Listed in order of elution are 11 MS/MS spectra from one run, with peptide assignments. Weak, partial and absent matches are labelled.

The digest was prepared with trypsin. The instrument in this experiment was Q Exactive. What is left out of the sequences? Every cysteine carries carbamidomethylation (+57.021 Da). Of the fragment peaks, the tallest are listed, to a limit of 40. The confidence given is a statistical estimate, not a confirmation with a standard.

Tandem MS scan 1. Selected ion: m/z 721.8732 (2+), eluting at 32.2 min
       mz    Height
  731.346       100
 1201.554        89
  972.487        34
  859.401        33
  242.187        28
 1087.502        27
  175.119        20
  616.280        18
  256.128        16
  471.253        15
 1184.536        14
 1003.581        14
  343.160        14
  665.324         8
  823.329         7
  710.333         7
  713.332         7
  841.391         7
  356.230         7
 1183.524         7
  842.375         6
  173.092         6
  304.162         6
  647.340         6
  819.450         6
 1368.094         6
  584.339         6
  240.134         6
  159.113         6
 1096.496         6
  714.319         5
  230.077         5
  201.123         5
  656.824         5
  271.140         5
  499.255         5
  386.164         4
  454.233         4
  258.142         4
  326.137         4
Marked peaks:
175.119	y1
230.077	int(ND)
242.187	b2
304.162	y2
343.160	int(NDI)
356.230	b3
454.233	b4-NH3
471.253	b4
584.339	b5
616.280	y4-H2O
656.824	y10-NH3^2
665.324	y10^2
713.332	y5-H2O
714.319	y5-NH3
731.346	y5
841.391	y6-H2O
842.375	y6-NH3
859.401	y6
972.487	y7
1087.502	y8
1184.536	y9-NH3
1201.554	y9
Best match: IKNDIQPW(ox)QER (confidence 0.60); alternatively IKNDIQP(ox)WQER (confidence 0.15)
The site of the modification is ambiguous.

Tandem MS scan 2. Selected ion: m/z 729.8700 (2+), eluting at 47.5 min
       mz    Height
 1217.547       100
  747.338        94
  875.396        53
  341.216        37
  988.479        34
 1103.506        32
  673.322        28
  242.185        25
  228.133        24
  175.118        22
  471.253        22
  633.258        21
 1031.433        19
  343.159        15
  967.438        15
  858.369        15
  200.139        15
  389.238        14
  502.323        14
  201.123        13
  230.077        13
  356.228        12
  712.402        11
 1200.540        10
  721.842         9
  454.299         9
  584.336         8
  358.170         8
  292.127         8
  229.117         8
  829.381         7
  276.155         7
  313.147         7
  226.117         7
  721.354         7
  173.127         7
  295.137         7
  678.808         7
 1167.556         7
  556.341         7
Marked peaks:
175.118	y1
201.123	int(DI-CO)
226.117	int(QP)
229.117	int(DI)
230.077	int(ND)
242.185	b2
343.159	int(NDI)
356.228	b3
358.170	int(KND)
471.253	b4
556.341	a5
584.336	b5
633.258	y4-NH3
673.322	y10^2
721.354	precursor-NH3^2
747.338	y5
858.369	y6-NH3
875.396	y6
988.479	y7
1103.506	y8
1217.547	y9
Best match: IKNDIQPW(diox)QER (confidence 0.85)
Molecular formula: C63H99N19O21 | Precursor error: -0.6 ppm | Cleavages seen: 7 of 10 | Residues whose order the peaks leave open: P7-E10

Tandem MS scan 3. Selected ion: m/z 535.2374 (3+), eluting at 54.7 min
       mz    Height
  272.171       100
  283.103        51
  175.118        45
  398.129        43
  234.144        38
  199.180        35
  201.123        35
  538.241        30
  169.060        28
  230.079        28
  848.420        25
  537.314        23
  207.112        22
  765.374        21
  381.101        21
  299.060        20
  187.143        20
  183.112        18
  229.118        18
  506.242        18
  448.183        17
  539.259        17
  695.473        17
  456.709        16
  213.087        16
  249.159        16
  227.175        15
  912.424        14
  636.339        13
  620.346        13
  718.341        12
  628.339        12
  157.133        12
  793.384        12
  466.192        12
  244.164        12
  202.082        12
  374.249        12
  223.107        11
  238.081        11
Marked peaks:
169.060	b2-H2O
234.144	y2
283.103	b3-H2O
398.129	b4-H2O
456.709	y7^2
506.242	y8-CH4SO^2
538.241	y8^2
636.339	y5
765.374	y6
848.420	y7-CH4SO
912.424	y7
Best match: EGNDLYM(ox)EMKE(me)SK (confidence 0.20); alternatively EGNDLYM(ox)EMK(me)ESK (confidence 0.15)
The site of the modification is ambiguous.

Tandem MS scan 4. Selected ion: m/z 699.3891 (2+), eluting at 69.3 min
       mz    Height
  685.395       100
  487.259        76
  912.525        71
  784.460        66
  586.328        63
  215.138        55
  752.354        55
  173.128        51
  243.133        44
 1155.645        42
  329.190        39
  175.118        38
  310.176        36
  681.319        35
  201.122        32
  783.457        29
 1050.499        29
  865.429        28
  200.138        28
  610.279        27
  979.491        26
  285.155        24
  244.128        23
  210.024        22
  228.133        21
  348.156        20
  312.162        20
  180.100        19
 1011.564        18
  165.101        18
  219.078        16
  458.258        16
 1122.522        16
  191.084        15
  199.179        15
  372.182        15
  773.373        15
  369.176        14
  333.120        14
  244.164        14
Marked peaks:
175.118	y1
201.122	a2
312.162	y3-NH3
329.190	y3
487.259	y5
586.328	y6
685.395	y7
784.460	y8
912.525	y9
Best match: VEAGQQVVVGTPGR selected as M+1 (confidence 0.90)
Molecular formula: C59H101N19O20 | Cleavages seen: 7 of 13 | Residues whose order the peaks leave open: V1-Q5, G10-T11, P12-G13

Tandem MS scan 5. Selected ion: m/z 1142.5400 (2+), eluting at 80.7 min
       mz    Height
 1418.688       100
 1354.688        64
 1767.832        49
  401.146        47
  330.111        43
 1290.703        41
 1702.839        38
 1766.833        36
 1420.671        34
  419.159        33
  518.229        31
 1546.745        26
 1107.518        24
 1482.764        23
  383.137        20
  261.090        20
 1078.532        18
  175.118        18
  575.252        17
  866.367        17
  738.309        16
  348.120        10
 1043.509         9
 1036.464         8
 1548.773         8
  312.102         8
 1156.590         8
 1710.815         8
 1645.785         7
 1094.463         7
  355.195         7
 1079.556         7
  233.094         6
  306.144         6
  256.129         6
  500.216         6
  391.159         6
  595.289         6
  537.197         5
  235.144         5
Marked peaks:
175.118	y1
233.094	a2
256.129	int(PSA)
261.090	b2
330.111	b3-H2O
348.120	b3
355.195	int(PSAV)
401.146	b4-H2O
419.159	b4
500.216	b5-H2O
518.229	b5
575.252	b6
738.309	b7
866.367	b8
1036.464	y9
1043.509	y10-CH4SO
1107.518	y10
1156.590	y11-CH4SO
1354.688	y13-CH4SO
1418.688	y13
1546.745	y14
1702.839	y16-CH4SO
1766.833	y16
1767.832	y16 isotope
Best match: M(diox)PSAVGYQPTLATEM(ox)GGLQER (confidence 0.90)
Molecular formula: C95H154N26O35S2 | Precursor error: +6.3 ppm | Cleavages seen: 10 of 20 | Residues whose order the peaks leave open: M1-P2, P9-L11, T13-E20

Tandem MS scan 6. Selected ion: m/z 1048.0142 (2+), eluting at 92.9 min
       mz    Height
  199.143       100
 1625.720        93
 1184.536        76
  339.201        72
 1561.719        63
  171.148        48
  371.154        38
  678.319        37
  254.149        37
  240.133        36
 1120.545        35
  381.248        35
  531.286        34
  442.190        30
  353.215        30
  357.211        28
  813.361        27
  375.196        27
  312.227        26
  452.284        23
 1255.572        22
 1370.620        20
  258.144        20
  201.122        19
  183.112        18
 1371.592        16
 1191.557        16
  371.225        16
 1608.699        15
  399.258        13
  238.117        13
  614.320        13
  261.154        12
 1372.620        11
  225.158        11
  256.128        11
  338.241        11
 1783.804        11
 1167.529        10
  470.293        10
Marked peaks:
171.148	a2
183.112	int(IS-H2O)
199.143	b2
201.122	int(IS)
238.117	int(SAP-H2O)
256.128	int(SAP)
261.154	y2
312.227	b3
371.154	int(PSAD)
371.225	int(VISA)
375.196	y3
381.248	b4-H2O
399.258	b4
442.190	int(PSADA)
452.284	b5-H2O
470.293	b5
531.286	y5
614.320	y6-CH4SO
678.319	y6
813.361	y15^2
1120.545	y10-CH4SO
1184.536	y10
1255.572	y11
1561.719	y15-CH4SO
1608.699	y15-NH3
1625.720	y15
1783.804	y17
Best match: VVISAPSADAPM(diox)FVM(ox)GVNNK (confidence 0.85)
Molecular formula: C90H147N23O30S2 | Precursor error: +0.6 ppm | Cleavages seen: 10 of 19 | Residues whose order the peaks leave open: P6-D9, P11-V14, G16-V17, N19-K20

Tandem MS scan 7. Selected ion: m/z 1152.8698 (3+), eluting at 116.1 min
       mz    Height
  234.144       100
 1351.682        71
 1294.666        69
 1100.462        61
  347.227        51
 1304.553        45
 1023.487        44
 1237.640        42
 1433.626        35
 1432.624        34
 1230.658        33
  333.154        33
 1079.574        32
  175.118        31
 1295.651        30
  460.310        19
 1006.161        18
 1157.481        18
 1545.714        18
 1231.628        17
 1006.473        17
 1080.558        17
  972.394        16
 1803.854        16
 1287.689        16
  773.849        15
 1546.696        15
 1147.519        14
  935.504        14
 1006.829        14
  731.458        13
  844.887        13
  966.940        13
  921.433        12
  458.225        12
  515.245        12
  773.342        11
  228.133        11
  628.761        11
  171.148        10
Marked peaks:
228.133	int(QV)
234.144	y2
333.154	int(QGF)
347.227	y3
458.225	b4
460.310	y4
731.458	y7
1079.574	y11
1100.462	b20-H2O^2
1157.481	b10-H2O
1230.658	y14-CH4SO
1237.640	y13
1287.689	y15-CH4SO
1294.666	y14
1351.682	y15
Best match: KEAENSDCLQGFQVCHSLGGGTGSGM(ox)GTLLISK selected as M+2 (confidence 0.35); alternatively KEAEN(deam)SDCLQGFQVCHSLGGGTGSGM(ox)GTLLISK selected as M+1 (confidence 0.30); alternatively KEAENSDCLQGFQ(deam)VCHSLGGGTGSGM(ox)GTLLISK selected as M+1 (confidence 0.15); alternatively KEAENSDCLQ(deam)GFQVCHSLGGGTGSGM(ox)GTLLISK selected as M+1 (confidence 0.10)
Either deamidation, or the instrument picked a heavier isotope.

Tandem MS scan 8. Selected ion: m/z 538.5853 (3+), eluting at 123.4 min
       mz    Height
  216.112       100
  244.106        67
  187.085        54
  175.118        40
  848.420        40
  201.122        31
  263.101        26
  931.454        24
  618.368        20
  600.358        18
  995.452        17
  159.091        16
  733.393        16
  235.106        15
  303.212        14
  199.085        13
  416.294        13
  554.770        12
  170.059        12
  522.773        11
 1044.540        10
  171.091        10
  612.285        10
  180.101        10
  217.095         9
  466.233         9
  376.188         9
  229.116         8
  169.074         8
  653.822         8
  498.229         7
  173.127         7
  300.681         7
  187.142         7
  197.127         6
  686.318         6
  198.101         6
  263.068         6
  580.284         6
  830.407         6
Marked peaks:
159.091	W immonium
175.118	y1
201.122	int(DL-CO)
216.112	a2
229.116	int(DL)
235.106	int(FD-CO)
244.106	b2
263.068	int(M(ox)D)
263.101	int(FD)
303.212	y2
416.294	y3
466.233	y7-CH4SO^2
498.229	y7^2
522.773	y8-CH4SO^2
554.770	y8^2
580.284	y9-CH4SO^2
600.358	y4-H2O
612.285	y9^2
618.368	y4
733.393	y5
830.407	y6-H2O
848.420	y6
931.454	y7-CH4SO
995.452	y7
1044.540	y8-CH4SO
Best match: GWFDLM(ox)DDW(ox)LKR (confidence 0.90)
Molecular formula: C74H104N18O21S | Precursor error: -0.2 ppm | Cleavages seen: 10 of 11 | Residues whose order the peaks leave open: G1-W2

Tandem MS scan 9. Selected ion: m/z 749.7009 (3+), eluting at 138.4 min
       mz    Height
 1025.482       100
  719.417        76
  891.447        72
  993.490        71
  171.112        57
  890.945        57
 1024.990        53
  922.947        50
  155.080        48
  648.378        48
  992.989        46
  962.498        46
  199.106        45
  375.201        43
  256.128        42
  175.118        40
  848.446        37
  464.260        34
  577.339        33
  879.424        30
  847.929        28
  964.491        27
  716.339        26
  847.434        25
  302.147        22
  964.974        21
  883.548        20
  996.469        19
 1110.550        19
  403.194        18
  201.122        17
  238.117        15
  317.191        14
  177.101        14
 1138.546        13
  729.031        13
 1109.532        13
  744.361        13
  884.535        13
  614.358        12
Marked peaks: -
Best match: unassigned

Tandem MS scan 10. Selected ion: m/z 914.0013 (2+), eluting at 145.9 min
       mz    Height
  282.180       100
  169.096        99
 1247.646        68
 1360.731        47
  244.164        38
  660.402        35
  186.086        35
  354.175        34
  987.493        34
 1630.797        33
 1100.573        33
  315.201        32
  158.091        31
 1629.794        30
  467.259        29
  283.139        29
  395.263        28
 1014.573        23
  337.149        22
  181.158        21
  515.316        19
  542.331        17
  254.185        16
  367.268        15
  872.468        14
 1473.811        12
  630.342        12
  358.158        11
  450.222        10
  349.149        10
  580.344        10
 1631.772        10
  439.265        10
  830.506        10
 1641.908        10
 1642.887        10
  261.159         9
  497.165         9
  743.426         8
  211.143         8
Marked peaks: -
Best match: unidentified

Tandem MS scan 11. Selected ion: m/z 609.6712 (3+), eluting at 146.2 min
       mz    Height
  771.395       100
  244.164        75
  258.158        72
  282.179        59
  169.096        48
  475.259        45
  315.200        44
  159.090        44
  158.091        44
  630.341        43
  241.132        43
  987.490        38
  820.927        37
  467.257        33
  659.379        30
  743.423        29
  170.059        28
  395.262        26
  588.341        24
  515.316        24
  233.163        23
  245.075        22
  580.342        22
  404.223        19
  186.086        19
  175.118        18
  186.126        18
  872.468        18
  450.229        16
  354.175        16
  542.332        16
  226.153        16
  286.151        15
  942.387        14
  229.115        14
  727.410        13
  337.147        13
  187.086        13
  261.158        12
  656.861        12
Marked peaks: -
Best match: unidentified